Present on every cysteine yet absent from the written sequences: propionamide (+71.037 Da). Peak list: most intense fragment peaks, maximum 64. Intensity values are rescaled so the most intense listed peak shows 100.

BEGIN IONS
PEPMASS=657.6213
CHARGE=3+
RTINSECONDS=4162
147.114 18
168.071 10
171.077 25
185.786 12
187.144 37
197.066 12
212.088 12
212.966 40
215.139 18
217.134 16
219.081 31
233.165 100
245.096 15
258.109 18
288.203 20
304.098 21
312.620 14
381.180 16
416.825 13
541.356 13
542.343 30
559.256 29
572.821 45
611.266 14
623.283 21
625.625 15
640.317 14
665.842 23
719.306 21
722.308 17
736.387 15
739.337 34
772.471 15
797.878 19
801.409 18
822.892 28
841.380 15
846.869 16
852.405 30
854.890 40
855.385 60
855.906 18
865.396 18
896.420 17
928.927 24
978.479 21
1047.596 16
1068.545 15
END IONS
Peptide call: DMGMQEVAEQLQETM(+15.99)SK
Reliability: high
Molecular formula: C78H131N21O32S3; Theoretical neutral mass: 1969.8431 Da; Error: -0.5 ppm; Share of listed intensity explained: 18%; Cleavages seen: 7 of 16; Source protein: Apoptosis-associated speck-like protein containing a CARD (PYCARD, Q8HXK9); Residues: 75-91; Order not fixed by the main ion series: D1-G3, M4-E6, V7-Q10, E13-T14, M15-S16
Labelled peaks: 739.337: y6 | 219.081: a2 | 852.405: y7 | 304.098: b3 | 147.114: y1 | 722.308: y6-17 | 381.180: y3 | 640.317: y11^2 | 611.266: y5

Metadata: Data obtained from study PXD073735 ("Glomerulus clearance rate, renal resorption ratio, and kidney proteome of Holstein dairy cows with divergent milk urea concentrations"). organism=Bos taurus. Recorded for this sample: strain: German Holstein; material: kidney cortex and medulla; medium: total mixed ration, 15% crude protein. Digested with trypsin. MS instrument: Q Exactive HF.